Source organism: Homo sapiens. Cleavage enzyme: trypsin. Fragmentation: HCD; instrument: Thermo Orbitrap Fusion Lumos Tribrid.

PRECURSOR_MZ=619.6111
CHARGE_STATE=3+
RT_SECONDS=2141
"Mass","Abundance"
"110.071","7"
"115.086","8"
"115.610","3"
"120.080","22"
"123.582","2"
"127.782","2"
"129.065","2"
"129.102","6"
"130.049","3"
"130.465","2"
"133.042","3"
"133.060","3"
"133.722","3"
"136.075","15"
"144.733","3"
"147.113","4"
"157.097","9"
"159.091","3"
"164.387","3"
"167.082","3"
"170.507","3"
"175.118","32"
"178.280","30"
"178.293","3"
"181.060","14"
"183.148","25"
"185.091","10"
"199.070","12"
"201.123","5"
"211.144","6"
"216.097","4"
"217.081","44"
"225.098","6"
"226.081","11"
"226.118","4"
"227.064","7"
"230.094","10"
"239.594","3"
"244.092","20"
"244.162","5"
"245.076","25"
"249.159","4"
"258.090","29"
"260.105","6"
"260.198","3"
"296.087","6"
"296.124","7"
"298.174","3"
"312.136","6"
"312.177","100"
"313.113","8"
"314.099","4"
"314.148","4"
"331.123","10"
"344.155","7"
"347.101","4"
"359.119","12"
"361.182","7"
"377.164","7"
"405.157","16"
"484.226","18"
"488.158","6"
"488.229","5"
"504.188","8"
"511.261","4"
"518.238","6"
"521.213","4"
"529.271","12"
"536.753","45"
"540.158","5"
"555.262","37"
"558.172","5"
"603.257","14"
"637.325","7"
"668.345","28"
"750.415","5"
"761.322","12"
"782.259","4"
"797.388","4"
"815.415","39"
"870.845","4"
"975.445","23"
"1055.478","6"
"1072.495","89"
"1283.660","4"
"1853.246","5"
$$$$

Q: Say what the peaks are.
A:
mz,ion
175.118,y1
312.177,y2
484.226,y4
555.262,y5
668.345,y6
815.415,y7
975.445,y8
488.229,y8(2+)
1072.495,y9
536.753,y9(2+)
245.076,b2
359.119,b3
488.158,b4
1055.478,y9-17
227.064,b2-18
558.172,b5-17
217.081,a2
331.123,a3
129.065,int AG
157.097,int SP-28
167.082,int SP-18
183.148,int PI-28
185.091,int SP
211.144,int PI
216.097,int EN-28
226.081,int EN-18
230.094,int PC[+57.0215]-28
244.092,int EN
258.090,int PC[+57.0215]
298.174,int SPI
405.157,int PC[+57.0215]F
110.071,imm. H
120.080,imm. F
133.042,imm. C(cam)

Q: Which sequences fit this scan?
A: {"DENESPIPC[+57.0215]FLAGDHR": "99%"}

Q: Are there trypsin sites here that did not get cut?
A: No site was missed.

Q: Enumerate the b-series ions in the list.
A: b2, b3 and b4.